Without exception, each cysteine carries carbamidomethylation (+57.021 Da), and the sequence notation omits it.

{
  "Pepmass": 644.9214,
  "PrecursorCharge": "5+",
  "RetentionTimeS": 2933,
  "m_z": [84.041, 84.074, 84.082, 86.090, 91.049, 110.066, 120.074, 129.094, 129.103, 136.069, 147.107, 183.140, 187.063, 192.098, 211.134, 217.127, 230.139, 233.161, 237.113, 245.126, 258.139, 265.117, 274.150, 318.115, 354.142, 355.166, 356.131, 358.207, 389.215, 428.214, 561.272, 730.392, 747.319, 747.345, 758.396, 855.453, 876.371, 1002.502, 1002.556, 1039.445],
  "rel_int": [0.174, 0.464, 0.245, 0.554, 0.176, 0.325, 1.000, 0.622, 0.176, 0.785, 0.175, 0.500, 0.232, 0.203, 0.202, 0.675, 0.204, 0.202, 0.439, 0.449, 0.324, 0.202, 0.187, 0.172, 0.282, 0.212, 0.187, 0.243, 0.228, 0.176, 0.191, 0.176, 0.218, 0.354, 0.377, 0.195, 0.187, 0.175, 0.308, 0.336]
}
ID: KYSEHIPFPIFLTYTDTKYEGEGDNQK [90%]
Modifications: none; Theoretical neutral mass: 3219.5401 Da; Precursor error: +9.5 ppm; Explained intensity: 31%; Bonds covered: 9 of 26; Protein match: Chaperone protein HtpG (htpG, A0AAE7P6Z3); Position in protein: 196-222; Stretches of unproven order: K1-I6, P9-K18, G21-E22, G23-D24, N25-Q26
Labelled peaks: immonium K-NH3 = 84.082, y1-H2O = 129.103, y1 = 147.107, y2-NH3 = 258.139, b2-H2O = 274.150, int. SEH = 354.142, int. IPF = 358.207, y3 = 389.215, b7^2 = 428.214, y5 = 561.272, a6 = 730.392, y7 = 747.319, b6 = 758.396, b7 = 855.453, y8 = 876.371, b8 = 1002.502, y9 = 1039.445

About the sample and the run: Experimental condition: organism: Helicobacter pylori. The protein sample was treated with trypsin for digestion.